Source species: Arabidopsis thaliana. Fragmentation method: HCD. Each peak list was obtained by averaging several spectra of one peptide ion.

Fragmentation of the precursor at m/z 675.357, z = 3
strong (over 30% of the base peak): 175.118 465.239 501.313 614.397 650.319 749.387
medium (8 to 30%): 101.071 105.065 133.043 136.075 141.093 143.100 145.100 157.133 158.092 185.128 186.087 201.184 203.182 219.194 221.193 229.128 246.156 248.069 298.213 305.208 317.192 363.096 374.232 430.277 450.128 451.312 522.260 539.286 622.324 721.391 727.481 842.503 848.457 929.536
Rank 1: (+304.21)-C(+57.02)GQVVSC(+57.02)SDILALAAR 99%
Modified residues: an iTRAQ 8-plex tag on the N-terminus, carbamidomethylation on C1 and carbamidomethylation on C7
Calculated monoisotopic mass: 2023.0497 Da
Share of listed intensity explained: 77%
From protein: Peroxidase 12 (PER12, Q96520)
Residues: 134-149
Organism: Arabidopsis thaliana
Residues whose order the peaks leave open: S6-C7
Peaks accounted for:
* 650.319 = b3
* 175.118 = y1
* 749.387 = b4
* 614.397 = y6
* 501.313 = y5
* 465.239 = b1
* 727.481 = y7
* 522.260 = b2
* 133.043 = immonium C(cam)
* 622.324 = a3
* 248.069 = int. SC(+57.02)
* 158.092 = y1-NH3
* 430.277 = y4
* 848.457 = b5
* 317.192 = y3
* 185.128 = int. LA
* 721.391 = a4
* 305.208 = cleaved tag
* 229.128 = y2-NH3
* 363.096 = int. C(+57.02)SD
* 929.536 = y9
* 298.213 = int. ILA
* 450.128 = int. SC(+57.02)SD
* 186.087 = int. GQ
* 842.503 = y8
* 101.071 = immonium Q
* 157.133 = int. LA-CO
* 246.156 = y2